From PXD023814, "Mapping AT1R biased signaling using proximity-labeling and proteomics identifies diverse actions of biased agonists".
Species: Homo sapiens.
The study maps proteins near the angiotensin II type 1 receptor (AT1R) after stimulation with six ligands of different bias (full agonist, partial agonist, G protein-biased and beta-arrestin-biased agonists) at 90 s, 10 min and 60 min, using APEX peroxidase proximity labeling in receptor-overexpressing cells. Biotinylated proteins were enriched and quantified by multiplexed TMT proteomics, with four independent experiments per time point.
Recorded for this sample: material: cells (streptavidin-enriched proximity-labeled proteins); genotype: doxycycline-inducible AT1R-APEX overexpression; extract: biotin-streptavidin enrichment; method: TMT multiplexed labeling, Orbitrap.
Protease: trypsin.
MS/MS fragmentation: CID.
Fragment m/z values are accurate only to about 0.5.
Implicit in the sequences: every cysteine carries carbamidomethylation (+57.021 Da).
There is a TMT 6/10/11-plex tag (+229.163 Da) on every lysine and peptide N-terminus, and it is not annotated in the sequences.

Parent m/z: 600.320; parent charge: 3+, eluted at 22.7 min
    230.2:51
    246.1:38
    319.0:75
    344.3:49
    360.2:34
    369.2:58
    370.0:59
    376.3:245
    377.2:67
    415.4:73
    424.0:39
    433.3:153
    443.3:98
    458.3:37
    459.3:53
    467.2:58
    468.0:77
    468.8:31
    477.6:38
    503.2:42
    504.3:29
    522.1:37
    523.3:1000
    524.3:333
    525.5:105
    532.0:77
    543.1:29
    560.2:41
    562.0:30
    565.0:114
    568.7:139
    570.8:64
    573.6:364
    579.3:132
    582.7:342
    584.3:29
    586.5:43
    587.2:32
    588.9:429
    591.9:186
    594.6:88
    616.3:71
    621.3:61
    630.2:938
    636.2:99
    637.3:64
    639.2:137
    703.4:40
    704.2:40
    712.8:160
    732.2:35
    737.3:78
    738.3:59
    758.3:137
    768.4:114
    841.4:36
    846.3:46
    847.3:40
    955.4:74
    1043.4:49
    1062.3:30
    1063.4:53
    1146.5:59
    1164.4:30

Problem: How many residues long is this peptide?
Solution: The peptide is 11 residues long.

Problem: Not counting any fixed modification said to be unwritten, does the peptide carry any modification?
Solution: Yes. Present: oxidation on M10.

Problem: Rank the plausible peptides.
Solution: {"CITQNSETIM(+15.99)K": "almost certain"}

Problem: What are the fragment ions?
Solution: 376.3 -> y(1), 377.2 -> y(1) M+1, 467.2 -> b(6) 2+, 503.2 -> b(2), 523.3 -> y(2), 524.3 -> y(2) M+1, 573.6 -> b(8)-H2O 2+, 582.7 -> b(8) 2+, 594.6 -> precursor-H2O 3+, 630.2 -> b(9)-H2O 2+, 636.2 -> y(3), 639.2 -> b(9) 2+, 712.8 -> b(10) 2+, 732.2 -> b(4), 737.3 -> y(4), 846.3 -> b(5), 1062.3 -> b(7)

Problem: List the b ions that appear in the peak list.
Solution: b2, b4, b5, b6, b7, b8, b9 and b10.

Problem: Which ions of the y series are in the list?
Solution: y1, y2, y3 and y4.

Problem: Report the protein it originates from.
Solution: Sodium-dependent neutral amino acid transporter B(0)AT2 (SLC6A15, Q9H2J7), residues 367 to 377.

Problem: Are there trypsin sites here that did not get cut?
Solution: None present.